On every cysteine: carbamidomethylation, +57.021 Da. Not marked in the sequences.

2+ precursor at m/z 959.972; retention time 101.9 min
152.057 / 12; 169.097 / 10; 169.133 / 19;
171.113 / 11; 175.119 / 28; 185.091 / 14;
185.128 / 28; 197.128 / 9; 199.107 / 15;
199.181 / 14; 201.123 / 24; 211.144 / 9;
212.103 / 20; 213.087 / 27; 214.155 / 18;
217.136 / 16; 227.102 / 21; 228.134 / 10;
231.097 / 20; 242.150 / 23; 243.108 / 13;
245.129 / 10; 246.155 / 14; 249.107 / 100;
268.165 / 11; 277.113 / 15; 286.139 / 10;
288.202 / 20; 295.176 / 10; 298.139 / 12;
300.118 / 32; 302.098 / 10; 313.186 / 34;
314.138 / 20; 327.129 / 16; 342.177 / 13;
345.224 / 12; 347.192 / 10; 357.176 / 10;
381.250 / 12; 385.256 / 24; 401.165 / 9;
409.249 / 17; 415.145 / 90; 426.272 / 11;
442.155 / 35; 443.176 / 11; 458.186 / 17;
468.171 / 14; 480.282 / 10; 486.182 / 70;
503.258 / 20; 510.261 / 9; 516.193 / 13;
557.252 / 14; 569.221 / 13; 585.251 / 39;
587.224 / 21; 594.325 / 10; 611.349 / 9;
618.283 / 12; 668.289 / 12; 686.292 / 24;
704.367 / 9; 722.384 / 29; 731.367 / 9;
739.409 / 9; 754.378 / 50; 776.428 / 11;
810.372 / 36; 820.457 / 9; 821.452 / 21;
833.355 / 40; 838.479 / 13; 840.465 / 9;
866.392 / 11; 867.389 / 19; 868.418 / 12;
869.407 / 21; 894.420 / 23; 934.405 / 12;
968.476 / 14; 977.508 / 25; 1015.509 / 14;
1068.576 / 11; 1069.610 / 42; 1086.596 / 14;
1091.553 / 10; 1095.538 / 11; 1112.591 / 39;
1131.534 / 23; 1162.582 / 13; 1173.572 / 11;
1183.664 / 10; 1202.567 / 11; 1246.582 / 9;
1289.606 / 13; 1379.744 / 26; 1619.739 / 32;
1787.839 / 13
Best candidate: QIALANQVFTPSDDAVTE (secure)
Molecular formula: C83H131N21O31 | Calculated mass: 1917.9320 Da | Share of listed intensity explained: 37% | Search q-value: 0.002 | From protein: L-malyl-CoA/beta-methylmalyl-CoA lyase (mclA, Q5LMF5) | Position in protein: 255-272 | Species: Ruegeria pomeroyi | Cleavage: one end was not made by the enzyme | Order not shown by the fragments: Q1-I2, A5-N6, S12-V16, T17-E18
Identified fragments: 214.155 (a(2)) | 231.097 (y(2)-H2O) | 242.150 (b(2)) | 249.107 (y(2)) | 286.139 (internal TPS) | 295.176 (b(3)-H2O) | 300.118 (internal PSD) | 302.098 (internal DDA) | 313.186 (b(3)) | 342.177 (internal NQV) | 401.165 (internal TPSD) | 409.249 (b(4)-NH3) | 415.145 (internal PSDD) | 426.272 (b(4)) | 480.282 (b(5)-NH3) | 486.182 (internal PSDDA) | 585.251 (internal PSDDAV) | 594.325 (b(6)-NH3) | 611.349 (b(6)) | 722.384 (b(7)-NH3) | 739.409 (b(7)) | 820.457 (b(8)-H2O) | 821.452 (b(8)-NH3) | 833.355 (y(8)) | 838.479 (b(8)) | 934.405 (y(9)) | 1068.576 (b(10)-H2O) | 1086.596 (b(10)) | 1183.664 (b(11))

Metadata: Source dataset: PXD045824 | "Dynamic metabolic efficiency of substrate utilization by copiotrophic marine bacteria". Species in the dataset: Alteromonas macleodii and Ruegeria pomeroyi DSS-3. Sample conditions: strain: DSS-3; material: cells; medium: glucose + acetate. Enzyme: trypsin. Spectra from Orbitrap Fusion.